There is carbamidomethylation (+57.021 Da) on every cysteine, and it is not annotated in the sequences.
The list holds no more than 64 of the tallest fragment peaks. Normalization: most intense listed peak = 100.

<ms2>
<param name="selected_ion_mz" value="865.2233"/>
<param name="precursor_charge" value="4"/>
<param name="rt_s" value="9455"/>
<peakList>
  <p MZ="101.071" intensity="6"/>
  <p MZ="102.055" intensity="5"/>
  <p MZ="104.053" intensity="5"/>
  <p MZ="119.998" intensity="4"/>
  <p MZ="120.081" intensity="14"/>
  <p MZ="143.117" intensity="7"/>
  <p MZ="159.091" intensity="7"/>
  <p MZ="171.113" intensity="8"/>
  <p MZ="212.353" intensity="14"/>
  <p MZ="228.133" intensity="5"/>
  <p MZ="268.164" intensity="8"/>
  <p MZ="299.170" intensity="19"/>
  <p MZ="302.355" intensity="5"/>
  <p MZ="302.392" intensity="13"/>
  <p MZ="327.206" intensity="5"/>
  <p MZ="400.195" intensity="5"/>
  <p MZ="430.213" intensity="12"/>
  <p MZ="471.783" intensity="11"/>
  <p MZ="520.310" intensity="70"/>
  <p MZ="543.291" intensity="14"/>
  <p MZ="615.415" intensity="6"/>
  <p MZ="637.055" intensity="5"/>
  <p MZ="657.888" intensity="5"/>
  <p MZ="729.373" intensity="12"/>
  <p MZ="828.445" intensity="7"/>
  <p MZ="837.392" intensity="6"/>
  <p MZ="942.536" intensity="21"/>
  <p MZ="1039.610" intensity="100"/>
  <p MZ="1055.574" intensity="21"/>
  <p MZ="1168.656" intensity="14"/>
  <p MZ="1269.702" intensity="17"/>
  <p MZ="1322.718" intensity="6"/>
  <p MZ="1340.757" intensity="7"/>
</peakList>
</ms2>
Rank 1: AVQMLWVNLIMDTFASLALATEPPTETLLLR (strong, 90%)
Mods: none; Calculated mass: 3456.8401 Da; Precursor error: +6.9 ppm; Backbone bonds with an ion: 13 of 30; Order not shown by the fragments: A1-V2, N8-L9, M11-L19, T21-E22, P24-E26, T27-R31
Ions assigned:
Imm-Q	101.071
Imm-E	102.055
Imm-M	104.053
Imm-F	120.081
a2	143.117
Imm-W	159.091
b2	171.113
internal VQ	228.133
b3	299.170
internal VNL	327.206
internal WVN	400.195
b4	430.213
y8^2+	471.783
y9^2+	520.310
b5	543.291
y5	615.415
b6	729.373
b7	828.445
y9	1039.610
b9	1055.574
b10	1168.656
y11	1269.702
y12-H2O	1322.718
y12	1340.757

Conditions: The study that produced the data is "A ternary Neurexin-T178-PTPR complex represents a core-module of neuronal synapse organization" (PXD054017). The study covers Mus musculus and Rattus norvegicus. Experimental condition: material: brain membrane fraction; treatment: none (input membranes); method: Q Exactive HF-X, HCD top25. Cleavage enzyme: trypsin. Fragmentation technique: HCD.